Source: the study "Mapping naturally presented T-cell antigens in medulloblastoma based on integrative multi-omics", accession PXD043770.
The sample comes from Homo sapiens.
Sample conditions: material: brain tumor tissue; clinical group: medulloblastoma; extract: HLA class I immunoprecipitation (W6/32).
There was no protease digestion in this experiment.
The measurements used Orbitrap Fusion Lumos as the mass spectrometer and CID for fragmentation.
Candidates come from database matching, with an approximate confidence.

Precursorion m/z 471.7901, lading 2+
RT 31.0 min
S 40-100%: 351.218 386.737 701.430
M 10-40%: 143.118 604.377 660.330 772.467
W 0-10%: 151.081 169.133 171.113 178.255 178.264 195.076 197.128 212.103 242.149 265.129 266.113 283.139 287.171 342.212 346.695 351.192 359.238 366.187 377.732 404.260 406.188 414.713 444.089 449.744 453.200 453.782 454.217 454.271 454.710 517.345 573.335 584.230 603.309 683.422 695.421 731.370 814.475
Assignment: GLAPSIRTK
Confidence: 99%
PTMs: none
Theoretical neutral mass: 941.5658 Da
Error: -0.2 ppm
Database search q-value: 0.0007
Protein: Tenascin (TNC, P24821)
Species: Homo sapiens
Observed mass: 941.566 Da
Order not shown by the fragments: G1-L2, T8-K9
Annotation:
ion	m/z
a2	143.12
b2	171.11
b3	242.15
y6-H2O++	342.21
y6++	351.22
y7-H2O++	377.73
y7++	386.74
y3	404.26
y4	517.35
y5	604.38
y6-H2O	683.42
b7	695.42
y6	701.43
y7	772.47